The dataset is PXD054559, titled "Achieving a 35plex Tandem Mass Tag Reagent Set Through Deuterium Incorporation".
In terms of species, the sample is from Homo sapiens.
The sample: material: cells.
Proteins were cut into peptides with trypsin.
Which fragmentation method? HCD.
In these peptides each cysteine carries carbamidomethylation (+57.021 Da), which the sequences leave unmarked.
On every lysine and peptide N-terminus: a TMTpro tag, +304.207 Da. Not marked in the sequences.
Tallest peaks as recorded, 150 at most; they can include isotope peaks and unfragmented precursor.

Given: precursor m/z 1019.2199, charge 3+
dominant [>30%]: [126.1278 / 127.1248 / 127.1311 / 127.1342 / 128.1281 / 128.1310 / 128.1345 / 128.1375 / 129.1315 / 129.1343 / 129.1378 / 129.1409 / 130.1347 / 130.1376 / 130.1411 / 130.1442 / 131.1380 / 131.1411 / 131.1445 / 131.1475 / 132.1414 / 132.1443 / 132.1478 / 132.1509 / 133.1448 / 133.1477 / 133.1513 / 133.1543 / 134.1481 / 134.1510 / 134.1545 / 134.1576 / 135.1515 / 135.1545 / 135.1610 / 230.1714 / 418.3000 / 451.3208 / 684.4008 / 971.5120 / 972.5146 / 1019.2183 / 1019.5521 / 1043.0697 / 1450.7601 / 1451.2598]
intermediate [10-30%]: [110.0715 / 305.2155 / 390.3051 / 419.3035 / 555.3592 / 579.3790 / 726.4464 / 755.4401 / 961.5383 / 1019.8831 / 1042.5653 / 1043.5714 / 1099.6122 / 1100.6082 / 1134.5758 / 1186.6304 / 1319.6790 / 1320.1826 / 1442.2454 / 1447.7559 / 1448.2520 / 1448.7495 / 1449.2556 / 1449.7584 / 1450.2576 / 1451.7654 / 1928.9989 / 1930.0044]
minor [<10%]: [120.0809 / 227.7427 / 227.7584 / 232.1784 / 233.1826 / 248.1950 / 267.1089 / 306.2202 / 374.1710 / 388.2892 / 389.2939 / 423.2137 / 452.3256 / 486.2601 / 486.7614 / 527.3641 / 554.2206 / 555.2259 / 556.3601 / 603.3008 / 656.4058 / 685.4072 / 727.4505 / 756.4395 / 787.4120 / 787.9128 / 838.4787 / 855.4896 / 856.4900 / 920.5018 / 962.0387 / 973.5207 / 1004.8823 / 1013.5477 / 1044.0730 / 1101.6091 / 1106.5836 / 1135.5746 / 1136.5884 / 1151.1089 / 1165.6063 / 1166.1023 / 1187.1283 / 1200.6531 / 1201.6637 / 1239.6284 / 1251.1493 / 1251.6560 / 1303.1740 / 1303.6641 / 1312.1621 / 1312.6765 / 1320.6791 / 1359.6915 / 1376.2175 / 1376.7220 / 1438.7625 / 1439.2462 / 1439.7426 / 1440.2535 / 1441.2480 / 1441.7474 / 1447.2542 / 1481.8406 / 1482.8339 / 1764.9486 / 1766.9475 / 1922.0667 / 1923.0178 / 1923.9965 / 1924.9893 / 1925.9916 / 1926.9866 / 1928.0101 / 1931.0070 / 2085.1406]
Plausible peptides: none found
Measured neutral mass: 3054.638 Da